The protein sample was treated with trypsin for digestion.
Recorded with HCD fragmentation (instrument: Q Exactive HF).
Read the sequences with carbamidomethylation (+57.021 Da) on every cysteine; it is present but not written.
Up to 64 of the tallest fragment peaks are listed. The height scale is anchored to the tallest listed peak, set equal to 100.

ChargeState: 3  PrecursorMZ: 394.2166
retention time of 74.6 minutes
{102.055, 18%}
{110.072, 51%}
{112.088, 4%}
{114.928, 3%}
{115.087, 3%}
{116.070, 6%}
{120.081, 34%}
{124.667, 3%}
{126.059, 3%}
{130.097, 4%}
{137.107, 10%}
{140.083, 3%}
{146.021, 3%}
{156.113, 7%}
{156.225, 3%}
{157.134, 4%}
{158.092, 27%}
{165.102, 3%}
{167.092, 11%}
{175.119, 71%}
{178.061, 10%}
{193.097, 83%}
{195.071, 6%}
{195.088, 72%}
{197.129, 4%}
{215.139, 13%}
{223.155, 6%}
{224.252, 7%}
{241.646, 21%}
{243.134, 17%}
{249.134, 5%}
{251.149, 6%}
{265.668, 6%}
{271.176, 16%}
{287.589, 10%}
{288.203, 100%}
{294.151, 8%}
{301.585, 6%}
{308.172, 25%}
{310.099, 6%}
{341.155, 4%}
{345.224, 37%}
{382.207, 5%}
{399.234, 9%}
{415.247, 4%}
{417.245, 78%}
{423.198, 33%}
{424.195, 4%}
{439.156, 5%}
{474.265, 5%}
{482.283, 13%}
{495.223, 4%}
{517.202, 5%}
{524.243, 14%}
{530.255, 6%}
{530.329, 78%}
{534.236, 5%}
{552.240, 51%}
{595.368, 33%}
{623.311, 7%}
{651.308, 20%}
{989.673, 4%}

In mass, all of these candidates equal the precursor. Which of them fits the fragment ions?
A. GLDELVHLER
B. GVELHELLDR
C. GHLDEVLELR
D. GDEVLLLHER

Result: C, GHLDEVLELR. How many b and y ions does each candidate match? 2 for A, 1 for B, 10 for C and 1 for D.

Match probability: 0.99
Peak assignments: 175.119 is y1, 288.203 is y2, 417.245 is y3, 530.329 is y4, 265.668 is y4²⁺, 195.088 is b2, 308.172 is b3, 423.198 is b4, 552.240 is b5, 651.308 is b6, 158.092 is y1-NH3, 271.176 is y2-NH3, 399.234 is y3-H2O, 534.236 is b5-H2O, 167.092 is a2, 524.243 is a5, 623.311 is a6, 215.139 is internal LE-CO, 223.155 is internal HL-CO, 243.134 is internal LE, 251.149 is internal HL, 495.223 is internal HLDE, 102.055 is immonium E, 110.072 is immonium H, 112.088 is immonium R-NH3